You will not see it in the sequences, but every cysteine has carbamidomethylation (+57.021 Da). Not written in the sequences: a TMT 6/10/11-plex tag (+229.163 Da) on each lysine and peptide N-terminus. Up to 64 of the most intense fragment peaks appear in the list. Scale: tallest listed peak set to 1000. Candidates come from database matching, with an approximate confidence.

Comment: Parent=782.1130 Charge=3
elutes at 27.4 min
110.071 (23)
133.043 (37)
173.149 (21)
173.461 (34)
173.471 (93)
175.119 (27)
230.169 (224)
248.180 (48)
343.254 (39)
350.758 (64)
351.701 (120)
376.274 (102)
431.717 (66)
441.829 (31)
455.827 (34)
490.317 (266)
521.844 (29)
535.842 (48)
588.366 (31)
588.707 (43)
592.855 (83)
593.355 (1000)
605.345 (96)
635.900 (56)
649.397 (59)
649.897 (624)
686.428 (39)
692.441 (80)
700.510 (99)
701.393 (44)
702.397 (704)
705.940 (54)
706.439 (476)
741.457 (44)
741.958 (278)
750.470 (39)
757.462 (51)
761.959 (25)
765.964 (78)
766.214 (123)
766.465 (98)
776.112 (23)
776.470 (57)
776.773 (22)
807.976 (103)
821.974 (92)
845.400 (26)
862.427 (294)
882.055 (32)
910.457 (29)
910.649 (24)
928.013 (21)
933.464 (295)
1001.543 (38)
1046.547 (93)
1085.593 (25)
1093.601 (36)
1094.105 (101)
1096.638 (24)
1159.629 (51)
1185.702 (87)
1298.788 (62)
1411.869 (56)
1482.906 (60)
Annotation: 376.274 y1 | 490.317 y2 | 605.345 y3 | 702.397 y4 | 351.701 y4++ | 862.427 y5 | 431.717 y5++ | 933.464 y6 | 1046.547 y7 | 1159.629 y8 | 1001.543 y13++ | 343.254 b1 | 700.510 b2 | 350.758 b2++ | 910.649 b4 | 455.827 b4++ | 535.842 b5++ | 1185.702 b6 | 593.355 b6++ | 1298.788 b7 | 649.897 b7++ | 1411.869 b8 | 706.439 b8++ | 1482.906 b9 | 741.958 b9++ | 821.974 b10++ | 928.013 b12++ | 845.400 y5-NH3 | 776.112 p-H2O+++ | 133.043 Imm-C(cam) | 230.169 whole tag
Rank 1: IKPLCDLLACPDNK
Certainty: near certain
Runners-up: none
Chemical formula: C95[13C]12H181N22[15N]3O28S2
Explained intensity: 77%
Backbone bonds with an ion: 12 of 13
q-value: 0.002
From protein: Importin subunit alpha (CTHT_0052900, G0SDT2)
Position in protein: 424-437
Species: Chaetomium thermophilum
Neutral mass: 2343.317 Da
Stretches of unproven order: P3-L4

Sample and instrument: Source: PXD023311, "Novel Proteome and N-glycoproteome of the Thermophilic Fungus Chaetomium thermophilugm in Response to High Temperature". Species sampled: Thermochaetoides thermophila. The sample: strain: CGMCC 3.17990; material: mycelium; medium: CCM medium; time: 3 days growth; temperature: 30, 50 and 55 °C mixed in one TMT set; fraction: 17. The proteins were cleaved with trypsin. The peptide ions were fragmented by HCD; the mass spectrometer was Q Exactive Plus.